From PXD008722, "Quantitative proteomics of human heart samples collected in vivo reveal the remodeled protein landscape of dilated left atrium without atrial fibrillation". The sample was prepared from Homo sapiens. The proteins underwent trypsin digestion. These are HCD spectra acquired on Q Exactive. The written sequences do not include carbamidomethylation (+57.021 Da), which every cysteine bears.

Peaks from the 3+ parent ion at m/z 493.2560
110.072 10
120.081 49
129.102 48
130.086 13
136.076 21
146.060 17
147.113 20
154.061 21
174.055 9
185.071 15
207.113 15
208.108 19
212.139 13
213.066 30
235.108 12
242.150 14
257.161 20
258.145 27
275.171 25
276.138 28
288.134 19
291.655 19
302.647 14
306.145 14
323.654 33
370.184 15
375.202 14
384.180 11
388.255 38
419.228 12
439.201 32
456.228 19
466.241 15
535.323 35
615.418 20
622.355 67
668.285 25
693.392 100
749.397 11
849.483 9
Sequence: M[+15.9949]KYW[+3.9949]GVASFLQK
Reliability: 0.90
Modifications: oxidation on M1 and oxidation to kynurenine on W4
Calculated monoisotopic mass: 1476.7435 Da
Error: +1.8 ppm
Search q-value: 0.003
Species: Homo sapiens
Order taken from the database: M1-K2, G5-V6
Assigned peaks: 120.081 (imm(F)) | 129.102 (y1-H2O) | 130.086 (y1-NH3) | 136.076 (imm(Y)) | 147.113 (y1) | 207.113 (internal SF-CO) | 212.139 (b2-CH4SO) | 235.108 (internal SF) | 242.150 (internal LQ) | 257.161 (y2-H2O) | 258.145 (y2-NH3) | 275.171 (y2) | 276.138 (b2) | 288.134 (internal ASF-H2O) | 306.145 (internal ASF) | 375.202 (b3-CH4SO) | 384.180 (b6-H2O²⁺) | 388.255 (y3) | 419.228 (internal ASFL) | 439.201 (b3) | 535.323 (y4) | 622.355 (y5) | 668.285 (b5-H2O) | 693.392 (y6) | 849.483 (y8)